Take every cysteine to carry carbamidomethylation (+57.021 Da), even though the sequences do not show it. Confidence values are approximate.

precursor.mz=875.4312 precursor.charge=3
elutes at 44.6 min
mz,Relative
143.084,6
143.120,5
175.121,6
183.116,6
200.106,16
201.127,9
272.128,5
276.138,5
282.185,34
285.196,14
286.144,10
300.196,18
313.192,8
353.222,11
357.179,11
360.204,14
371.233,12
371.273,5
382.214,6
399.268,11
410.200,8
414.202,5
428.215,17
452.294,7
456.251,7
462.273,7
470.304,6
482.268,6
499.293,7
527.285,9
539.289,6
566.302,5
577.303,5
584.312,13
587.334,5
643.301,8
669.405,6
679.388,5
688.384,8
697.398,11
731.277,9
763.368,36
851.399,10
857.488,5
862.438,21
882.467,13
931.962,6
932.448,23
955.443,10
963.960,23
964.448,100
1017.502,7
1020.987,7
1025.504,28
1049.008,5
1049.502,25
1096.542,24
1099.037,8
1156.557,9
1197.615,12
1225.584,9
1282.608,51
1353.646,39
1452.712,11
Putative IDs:
1. AAGLDVGLPEGQM[+15.9949]GN[+0.9840]SEVGHTNIGAGR, probability 0.85
2. AAGLDVGLPEGQ[+0.9840]M[+15.9949]GNSEVGHTNIGAGR, probability 0.10
Formula: C107H174N34O41S
Calculated mass: 2623.2296 Da
Error: +16.0 ppm
Bonds covered: 14 of 26
Precursor neutral mass: 2623.272 Da
Matched peaks for the leading candidate:
ion	m/z
y19^2+	964.448
y21^2+	1049.502
y19-CH4SO^2+	932.448
b3	200.106
a4	285.196
y4	360.204
b7	584.312
y9	882.467
y12	1197.615
b8	697.398
y15-CH4SO	1452.712
internal AGLD	357.179
y19-H2O^2+	955.443
internal GLD	286.144
y17^2+	851.399
b6	527.285
b26^2+	1225.584
y23^2+	1156.557
b4	313.192
y7	688.384
y22^2+	1099.037
y20^2+	1020.987
y21-CH4SO^2+	1017.502
a6	499.293
y1	175.121
y10-H2O^2+	482.268
a8	669.405
b2	143.084
y6	587.334
b8-H2O	679.388
internal DVG	272.128
b7-H2O	566.302

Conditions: Sample details: material: bacterial cells; medium: meat simulation medium; time: exponential growth phase. The protease used was trypsin. Instrument: Q Exactive HF-X (fragmentation by HCD).